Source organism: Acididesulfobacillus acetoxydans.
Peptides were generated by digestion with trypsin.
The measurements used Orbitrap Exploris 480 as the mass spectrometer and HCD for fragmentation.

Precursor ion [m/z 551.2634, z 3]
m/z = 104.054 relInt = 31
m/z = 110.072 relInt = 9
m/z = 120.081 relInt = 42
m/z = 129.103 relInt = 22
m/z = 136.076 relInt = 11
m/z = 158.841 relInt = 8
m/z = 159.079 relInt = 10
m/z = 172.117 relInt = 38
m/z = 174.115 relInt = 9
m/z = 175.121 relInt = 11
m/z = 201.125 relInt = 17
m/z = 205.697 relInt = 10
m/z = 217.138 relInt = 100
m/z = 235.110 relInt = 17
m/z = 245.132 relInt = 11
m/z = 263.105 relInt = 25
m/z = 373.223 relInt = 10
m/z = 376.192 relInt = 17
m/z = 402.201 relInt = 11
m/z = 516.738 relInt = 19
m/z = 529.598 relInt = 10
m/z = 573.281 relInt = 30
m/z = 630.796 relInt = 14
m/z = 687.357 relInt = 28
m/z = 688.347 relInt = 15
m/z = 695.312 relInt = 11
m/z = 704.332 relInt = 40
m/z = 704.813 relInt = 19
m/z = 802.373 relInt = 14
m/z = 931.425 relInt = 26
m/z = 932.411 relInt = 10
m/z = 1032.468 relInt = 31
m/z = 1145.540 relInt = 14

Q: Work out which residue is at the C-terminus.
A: Arginine, i.e. R.

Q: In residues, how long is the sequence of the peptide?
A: Residue count: 13.

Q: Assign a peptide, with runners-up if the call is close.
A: MIFDLTEDHIMMR - confident

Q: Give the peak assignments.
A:
ion	m/z
y1 +R	175.121
y5	687.357
y6 +D	802.373
y7 +E	931.425
y8 +T	1032.468
y8++	516.738
y9 +L	1145.540
y9++	573.281
y10++ +D	630.796
y11++ +F	704.332
b2 +MI	245.132
y11-H2O++	695.312
a2	217.138
int. FD-CO	235.110
int. FD	263.105
int. IFD	376.192
Imm-M	104.054
Imm-H	110.072
Imm-F	120.081

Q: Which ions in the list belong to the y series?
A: y1, y5, y6, y7, y8, y9, y10 and y11.